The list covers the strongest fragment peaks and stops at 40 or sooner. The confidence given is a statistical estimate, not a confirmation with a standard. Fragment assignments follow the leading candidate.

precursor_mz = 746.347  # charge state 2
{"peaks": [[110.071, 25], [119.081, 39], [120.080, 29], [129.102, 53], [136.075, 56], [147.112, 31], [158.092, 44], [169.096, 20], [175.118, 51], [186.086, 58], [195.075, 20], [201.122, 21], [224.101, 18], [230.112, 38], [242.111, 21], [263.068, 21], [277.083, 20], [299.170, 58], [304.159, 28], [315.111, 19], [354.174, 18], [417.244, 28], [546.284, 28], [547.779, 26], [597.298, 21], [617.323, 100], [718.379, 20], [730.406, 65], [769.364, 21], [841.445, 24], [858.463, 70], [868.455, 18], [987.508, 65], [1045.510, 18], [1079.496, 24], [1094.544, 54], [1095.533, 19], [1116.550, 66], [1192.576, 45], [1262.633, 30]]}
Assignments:
y5 617.323
y7 858.463
y9 1116.550
y8 987.508
y6 730.406
y1 175.118
y1-NH3 158.092
y4 546.284
y2 304.159
y3 417.244
y7-NH3 841.445
internal-DM[Oxidation] 263.068
a2 201.122
internal-M[Oxidation]E 277.083
First choice: IDM[Oxidation]EEQIAELER
Assignment confidence: 90%
Explained intensity: 44% | Bonds covered: 9 of 11 | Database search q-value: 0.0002 | Protein match: Uncharacterized protein (MEDL_9578, A0A8S3QH57) | Residues: 180-191 | Protein's organism: Mytilus edulis | Observed mass: 1490.679 Da | Order taken from the database: I1-M3

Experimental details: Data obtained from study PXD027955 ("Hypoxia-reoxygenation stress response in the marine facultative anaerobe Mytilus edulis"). Sampled organism(s): Mytilus edulis. Experimental condition: material: digestive gland mitochondria; extract: phosphoprotein enrichment; treatment: normoxic control. Digestion protease: trypsin. The spectra were recorded on Q Exactive.